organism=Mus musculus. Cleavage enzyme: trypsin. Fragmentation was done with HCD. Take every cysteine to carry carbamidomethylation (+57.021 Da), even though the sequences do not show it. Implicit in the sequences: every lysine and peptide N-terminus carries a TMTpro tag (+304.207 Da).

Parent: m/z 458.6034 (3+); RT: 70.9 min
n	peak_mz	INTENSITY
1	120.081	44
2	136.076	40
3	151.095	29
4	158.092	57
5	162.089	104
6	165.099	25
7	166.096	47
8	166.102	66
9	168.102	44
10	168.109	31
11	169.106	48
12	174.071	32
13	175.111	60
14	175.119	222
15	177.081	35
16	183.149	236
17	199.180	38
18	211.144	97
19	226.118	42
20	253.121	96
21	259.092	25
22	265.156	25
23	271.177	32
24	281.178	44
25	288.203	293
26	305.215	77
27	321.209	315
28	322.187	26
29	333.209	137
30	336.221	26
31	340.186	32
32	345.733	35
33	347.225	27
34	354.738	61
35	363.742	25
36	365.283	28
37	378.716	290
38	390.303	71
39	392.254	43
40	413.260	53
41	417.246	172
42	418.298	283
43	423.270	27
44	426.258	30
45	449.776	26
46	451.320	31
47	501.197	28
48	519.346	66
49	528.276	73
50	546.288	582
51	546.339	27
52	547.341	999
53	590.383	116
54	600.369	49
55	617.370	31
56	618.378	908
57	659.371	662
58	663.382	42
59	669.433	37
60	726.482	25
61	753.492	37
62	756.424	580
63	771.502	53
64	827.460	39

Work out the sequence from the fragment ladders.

The precursor ion (m/z 458.6034, charge 3+) has a neutral mass of 1372.788 Da.

Beginning at water plus a proton (19.018), read the y ions from the C-terminus:
y1 175.119: +156.101 = R
y2 288.203: +113.084 = L/I
y3 417.246: +129.043 = E
y4 546.288: +129.042 = E
y5 659.371: +113.083 = L/I
y6 756.424: +97.053 = P
y7 827.460: +71.036 = A
MH+ minus the last y ion: 546.34 = perhaps E + L/I, after taking off the terminal +304.21 (order unknown)

In the b series, reading runs from the N-terminus and begins at a proton (1.007):
b1 418.298: +417.291 = L/I with the terminal +304.21
b2 547.341: +129.043 = E
b3 618.378: +71.037 = A

Matched peptide: LEAPLEELR. Calculated mass: 1372.789 Da. The masses do not tell L from I, so that choice is not read from the ladders.

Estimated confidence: 0.99
Peaks accounted for: 158.092: y1-NH3, 175.119: y1, 183.149: int. PL-CO, 211.144: int. PL, 259.092: int. EE, 271.177: y2-NH3, 288.203: y2, 305.215: whole tag, 340.186: int. PLE, 378.716: y6²⁺, 390.303: a1, 417.246: y3, 418.298: b1, 519.346: a2, 528.276: y4-H2O, 546.288: y4, 547.341: b2, 590.383: a3, 600.369: b3-H2O, 618.378: b3, 659.371: y5, 756.424: y6, 827.460: y7